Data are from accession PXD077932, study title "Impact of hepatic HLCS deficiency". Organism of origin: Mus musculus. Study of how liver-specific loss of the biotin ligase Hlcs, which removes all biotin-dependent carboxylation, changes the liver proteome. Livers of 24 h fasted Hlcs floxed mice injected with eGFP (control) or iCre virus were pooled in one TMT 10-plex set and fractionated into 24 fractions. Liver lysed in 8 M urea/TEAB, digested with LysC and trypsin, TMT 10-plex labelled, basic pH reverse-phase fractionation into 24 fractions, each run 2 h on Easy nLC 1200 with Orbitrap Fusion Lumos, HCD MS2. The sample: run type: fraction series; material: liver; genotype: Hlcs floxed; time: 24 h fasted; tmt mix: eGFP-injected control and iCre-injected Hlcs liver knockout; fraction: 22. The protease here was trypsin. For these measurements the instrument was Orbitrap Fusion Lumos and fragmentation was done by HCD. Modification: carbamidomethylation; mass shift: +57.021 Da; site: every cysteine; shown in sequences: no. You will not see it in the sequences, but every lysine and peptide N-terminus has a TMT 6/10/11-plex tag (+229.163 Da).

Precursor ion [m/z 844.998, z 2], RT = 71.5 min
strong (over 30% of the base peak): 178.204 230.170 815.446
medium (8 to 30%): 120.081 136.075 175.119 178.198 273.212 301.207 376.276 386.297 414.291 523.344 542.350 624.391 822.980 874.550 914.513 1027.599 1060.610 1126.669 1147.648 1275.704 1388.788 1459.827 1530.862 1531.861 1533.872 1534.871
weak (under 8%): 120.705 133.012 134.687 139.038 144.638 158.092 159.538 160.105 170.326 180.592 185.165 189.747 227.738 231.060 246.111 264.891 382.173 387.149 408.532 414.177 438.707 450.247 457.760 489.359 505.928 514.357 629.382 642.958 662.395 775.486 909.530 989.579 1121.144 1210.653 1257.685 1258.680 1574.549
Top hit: ALQSADVIVLFGAR, almost certain
Calculated mass: 1687.9824 Da; Intensity explained: 47%; Cleavages seen: 11 of 13; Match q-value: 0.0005; Protein: 2-hydroxyacyl-CoA lyase 1 (Hacl1, Q9QXE0); Residues: 272-285; Species: Mus musculus; Order not shown by the fragments: F11-A13
Fragment assignments: {"230.17": "cleaved tag", "815.45": "b6", "914.51": "b7", "301.21": "b1", "874.55": "y8", "1027.60": "b8", "1147.65": "y11", "1388.79": "y13", "175.12": "y1", "542.35": "b3", "273.21": "a1", "1275.70": "y12", "1126.67": "b9", "414.29": "b2", "386.30": "a2", "120.08": "immonium F", "1060.61": "y10", "1258.68": "y12-17", "514.36": "a3", "629.38": "b4", "989.58": "y9", "1257.69": "y12-18", "662.40": "y6", "775.49": "y7", "450.25": "y4", "158.09": "y1-17"}